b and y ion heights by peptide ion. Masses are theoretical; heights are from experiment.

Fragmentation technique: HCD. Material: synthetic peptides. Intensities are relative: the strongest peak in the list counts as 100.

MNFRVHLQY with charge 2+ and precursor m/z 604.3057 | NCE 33
mass=182.081, height=13 (y1)
mass=246.091, height=9 (b2)
mass=310.140, height=16 (y2)
mass=393.197, height=68 (b6++)
mass=408.230, height=2 (y6++)
mass=423.224, height=5 (y3)
mass=449.739, height=36 (b7++)
mass=481.764, height=1 (y7++)
mass=513.769, height=47 (b8++)
mass=538.785, height=5 (y8++)
mass=549.260, height=20 (b4)
mass=560.283, height=6 (y4)
mass=648.329, height=19 (b5)
mass=659.351, height=1 (y5)
mass=785.388, height=100 (b6)
mass=815.452, height=4 (y6)
mass=898.472, height=53 (b7)
mass=962.521, height=12 (y7)
mass=1026.530, height=2 (b8)
mass=1076.564, height=9 (y8)

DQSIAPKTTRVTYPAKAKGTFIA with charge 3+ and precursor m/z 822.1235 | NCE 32
mass=203.139, height=9 (y2)
mass=244.093, height=100 (b2)
mass=331.125, height=52 (b3)
mass=444.209, height=6 (b4)
mass=636.372, height=24 (y6)
mass=707.409, height=9 (y7)
mass=975.562, height=86 (y18++)
mass=1003.594, height=9 (y10)
mass=1011.081, height=53 (y19++)
mass=1067.623, height=17 (y20++)
mass=1111.139, height=41 (y21++)

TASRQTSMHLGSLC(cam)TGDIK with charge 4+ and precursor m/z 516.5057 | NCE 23
mass=147.113, height=10 (y1)
mass=173.092, height=22 (b2)
mass=260.197, height=42 (y2)
mass=267.150, height=9 (y5++)
mass=347.165, height=20 (y6++)
mass=375.224, height=3 (y3)
mass=419.872, height=3 (b12+++)
mass=432.245, height=32 (y4)
mass=457.566, height=4 (b13+++)
mass=500.735, height=10 (b9++)
mass=532.276, height=4 (y10++)
mass=533.293, height=100 (y5)
mass=557.277, height=4 (b10++)
mass=629.304, height=95 (b12++)
mass=630.977, height=85 (y17+++)
mass=654.656, height=31 (y18+++)
mass=685.846, height=72 (b13++)
mass=693.324, height=39 (y6)
mass=765.861, height=22 (b14++)

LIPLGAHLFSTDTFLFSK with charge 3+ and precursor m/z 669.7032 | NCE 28
mass=147.113, height=1 (y1)
mass=227.175, height=18 (b2)
mass=234.145, height=5 (y2)
mass=324.228, height=1 (b3)
mass=381.213, height=5 (y3)
mass=494.297, height=3 (y4)
mass=596.798, height=1 (y10++)
mass=641.366, height=2 (y5)
mass=653.340, height=1 (y11++)
mass=721.869, height=3 (y12++)
mass=742.413, height=5 (y6)
mass=757.388, height=1 (y13++)
mass=757.406, height=1 (b14++)
mass=785.899, height=12 (y14++)
mass=842.441, height=9 (y15++)
mass=857.440, height=4 (y7)
mass=890.967, height=100 (y16++)
mass=947.509, height=1 (y17++)
mass=958.488, height=3 (y8)
mass=1045.520, height=9 (y9)
mass=1192.589, height=7 (y10)
mass=1305.672, height=3 (y11)
mass=1442.731, height=1 (y12)

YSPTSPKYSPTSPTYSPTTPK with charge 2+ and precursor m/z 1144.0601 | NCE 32
mass=147.113, height=8 (y1)
mass=244.166, height=92 (y2)
mass=251.103, height=8 (b2)
mass=345.213, height=22 (y3)
mass=449.203, height=10 (b4)
mass=536.235, height=12 (b5)
mass=543.314, height=83 (y5)
mass=630.346, height=39 (y6)
mass=633.288, height=2 (b6)
mass=747.859, height=3 (b14++)
mass=761.383, height=29 (b7)
mass=793.409, height=9 (y7)
mass=827.920, height=6 (y15++)
mass=876.446, height=79 (y16++)
mass=919.962, height=23 (y17++)
mass=924.446, height=36 (b8)
mass=991.509, height=32 (y9)
mass=1011.478, height=34 (b9)
mass=1019.012, height=100 (y19++)
mass=1062.528, height=12 (y20++)
mass=1078.542, height=11 (y10)
mass=1209.579, height=12 (b11)
mass=1276.642, height=68 (y12)
mass=1296.611, height=12 (b12)
mass=1363.674, height=53 (y13)
mass=1494.711, height=6 (b14)
mass=1526.737, height=20 (y14)
mass=1744.807, height=3 (b16)
mass=1751.885, height=8 (y16)